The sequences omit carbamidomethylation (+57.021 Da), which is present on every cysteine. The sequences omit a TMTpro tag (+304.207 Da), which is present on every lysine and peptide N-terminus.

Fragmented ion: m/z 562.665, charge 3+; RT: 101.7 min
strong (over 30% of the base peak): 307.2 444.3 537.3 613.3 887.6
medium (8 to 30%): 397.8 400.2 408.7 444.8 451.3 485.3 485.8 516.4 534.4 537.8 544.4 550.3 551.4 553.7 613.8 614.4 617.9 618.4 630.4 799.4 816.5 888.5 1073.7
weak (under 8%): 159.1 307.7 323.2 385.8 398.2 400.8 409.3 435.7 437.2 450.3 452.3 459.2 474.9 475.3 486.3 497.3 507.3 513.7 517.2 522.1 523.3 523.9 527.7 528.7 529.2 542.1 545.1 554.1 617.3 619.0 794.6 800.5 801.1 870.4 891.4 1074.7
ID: VLIWAWPGGGGIR [99%]
PTMs: only the fixed ones; Backbone bonds with an ion: 6 of 12; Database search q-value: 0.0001; Protein match: Isopenicillin N-epimerase (KY5_0714, A0A291Q2A3); Residues: 375-387; Observed mass: 1684.973 Da; Order not shown by the fragments: V1-I3, G9-R13
Peak identities:
y5: 459.2
y6: 516.4
y7: 613.3
y7(2+): 307.2
y8: 799.4
y8(2+): 400.2
y9: 870.4
y9(2+): 435.7
b3: 630.4
b4: 816.5
b5: 887.6
b5(2+): 444.3
b6: 1073.7
b6(2+): 537.3
imm. W: 159.1
y8 iso1: 800.5
b5 iso1: 888.5
b6 iso1: 1074.7

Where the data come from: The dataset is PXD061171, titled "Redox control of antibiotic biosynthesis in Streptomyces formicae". The sample was taken from Streptomyces formicae. Experimental condition: material: whole-cell biomass; medium: SFM agar; time: 5 days growth. Protein cleavage by trypsin. Fragmentation was carried out by CID, with Orbitrap Eclipse as the instrument. Fragment masses are of low resolution, good to about 0.5 m/z.